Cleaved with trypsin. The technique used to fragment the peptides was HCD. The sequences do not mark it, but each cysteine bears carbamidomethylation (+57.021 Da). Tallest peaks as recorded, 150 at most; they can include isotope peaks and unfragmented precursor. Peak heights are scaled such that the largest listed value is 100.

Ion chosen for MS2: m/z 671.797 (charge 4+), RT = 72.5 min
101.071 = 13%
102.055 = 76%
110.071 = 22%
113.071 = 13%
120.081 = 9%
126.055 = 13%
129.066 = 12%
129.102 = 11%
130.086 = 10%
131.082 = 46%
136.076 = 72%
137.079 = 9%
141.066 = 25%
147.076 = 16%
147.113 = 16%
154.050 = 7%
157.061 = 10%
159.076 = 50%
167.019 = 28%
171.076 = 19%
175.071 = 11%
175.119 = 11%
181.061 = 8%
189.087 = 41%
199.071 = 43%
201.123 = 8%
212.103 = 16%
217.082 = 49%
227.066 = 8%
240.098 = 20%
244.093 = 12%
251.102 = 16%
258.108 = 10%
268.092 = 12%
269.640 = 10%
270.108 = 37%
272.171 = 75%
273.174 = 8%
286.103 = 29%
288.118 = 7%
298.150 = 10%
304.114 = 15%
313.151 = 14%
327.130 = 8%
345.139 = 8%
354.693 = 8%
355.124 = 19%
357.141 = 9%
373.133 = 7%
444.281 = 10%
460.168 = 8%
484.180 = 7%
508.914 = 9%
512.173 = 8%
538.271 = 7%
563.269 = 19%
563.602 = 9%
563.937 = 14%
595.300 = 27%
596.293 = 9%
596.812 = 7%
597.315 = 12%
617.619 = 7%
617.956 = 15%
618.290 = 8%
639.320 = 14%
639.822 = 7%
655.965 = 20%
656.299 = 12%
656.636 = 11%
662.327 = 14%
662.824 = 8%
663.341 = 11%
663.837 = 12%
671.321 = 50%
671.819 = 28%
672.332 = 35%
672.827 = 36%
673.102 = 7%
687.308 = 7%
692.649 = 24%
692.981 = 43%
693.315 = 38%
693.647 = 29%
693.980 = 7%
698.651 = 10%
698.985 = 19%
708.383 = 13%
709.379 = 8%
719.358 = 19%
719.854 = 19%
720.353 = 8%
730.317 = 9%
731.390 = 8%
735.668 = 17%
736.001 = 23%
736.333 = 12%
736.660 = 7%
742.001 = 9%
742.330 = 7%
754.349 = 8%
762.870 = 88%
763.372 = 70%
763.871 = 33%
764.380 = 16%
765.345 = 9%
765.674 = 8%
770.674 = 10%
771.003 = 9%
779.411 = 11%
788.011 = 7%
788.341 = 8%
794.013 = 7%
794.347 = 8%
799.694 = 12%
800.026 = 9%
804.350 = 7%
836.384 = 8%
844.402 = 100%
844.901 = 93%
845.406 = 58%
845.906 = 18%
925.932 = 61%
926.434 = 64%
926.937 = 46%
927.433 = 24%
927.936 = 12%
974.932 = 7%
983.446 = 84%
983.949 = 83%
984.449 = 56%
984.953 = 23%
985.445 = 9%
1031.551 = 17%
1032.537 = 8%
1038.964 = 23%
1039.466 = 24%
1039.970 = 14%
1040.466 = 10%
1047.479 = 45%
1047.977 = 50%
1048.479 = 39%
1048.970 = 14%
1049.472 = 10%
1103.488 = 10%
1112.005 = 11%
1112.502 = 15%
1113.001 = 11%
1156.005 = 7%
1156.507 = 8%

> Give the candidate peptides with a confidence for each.
ASESSEQDYYSNMRQEALGHEPR - high, 99%

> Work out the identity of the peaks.
175.119 y1, 272.171 y2, 538.271 y4, 269.640 y4²⁺, 595.300 y5, 298.150 y5²⁺, 708.383 y6, 354.693 y6²⁺, 779.411 y7, 596.812 y10²⁺, 662.327 y11²⁺, 719.358 y12²⁺, 762.870 y13²⁺, 508.914 y13³⁺, 844.402 y14²⁺, 563.269 y14³⁺, 925.932 y15²⁺, 617.619 y15³⁺, 983.446 y16²⁺, 655.965 y16³⁺, 1047.479 y17²⁺, 698.651 y17³⁺, 1112.005 y18²⁺, 770.674 y19³⁺, 799.694 y20³⁺, 159.076 b2, 288.118 b3, 754.349 y13-NH3²⁺, 974.932 y16-NH3²⁺, 1038.964 y17-NH3²⁺, 1103.488 y18-NH3²⁺, 141.066 b2-H2O, 270.108 b3-H2O, 357.141 b4-H2O, 131.082 a2, 147.076 internal SS-CO, 157.061 internal SS-H2O, 175.071 internal SS, 189.087 internal SE-CO, 199.071 internal SE-H2O, 217.082 internal SE, 240.098 internal EQ-H2O, 244.093 internal QD, 251.102 internal YS, 258.108 internal EQ, 286.103 internal SES-H2O, 304.114 internal SES, 327.130 internal SEQ-H2O, 345.139 internal SEQ, 355.124 internal EQD-H2O, 373.133 internal EQD, 460.168 internal SEQD, 101.071 imm(Q), 102.055 imm(E), 110.071 imm(H), 136.076 imm(Y), 137.079 imm(Y) M+1, 273.174 y2 M+1, 563.602 y14³⁺ M+1, 563.937 y14³⁺ M+2, 617.956 y15³⁺ M+1, 618.290 y15³⁺ M+2, 656.299 y16³⁺ M+1, 656.636 y16³⁺ M+2, 662.824 y11²⁺ M+1, 698.985 y17³⁺ M+1, 719.854 y12²⁺ M+1, 720.353 y12²⁺ M+2, 763.372 y13²⁺ M+1, 763.871 y13²⁺ M+2, 764.380 y13²⁺ M+3, 771.003 y19³⁺ M+1, 800.026 y20³⁺ M+1, 844.901 y14²⁺ M+1, 845.406 y14²⁺ M+2, 845.906 y14²⁺ M+3, 926.434 y15²⁺ M+1, 926.937 y15²⁺ M+2, 927.433 y15²⁺ M+3, 983.949 y16²⁺ M+1, 984.449 y16²⁺ M+2, 984.953 y16²⁺ M+3, 1039.466 y17-NH3²⁺ M+1, 1039.970 y17-NH3²⁺ M+2, 1040.466 y17-NH3²⁺ M+3, 1047.977 y17²⁺ M+1, 1048.479 y17²⁺ M+2, 1112.502 y18²⁺ M+1, 1113.001 y18²⁺ M+2

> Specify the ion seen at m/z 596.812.
m/z 596.812 corresponds to y10²⁺, i.e. the last 10 residues (RQEALGHEPR), charge 2+.

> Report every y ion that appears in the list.
y1, y2, y4, y5, y6, y7, y10, y11, y12, y13, y14, y15, y16, y17, y18, y19 and y20.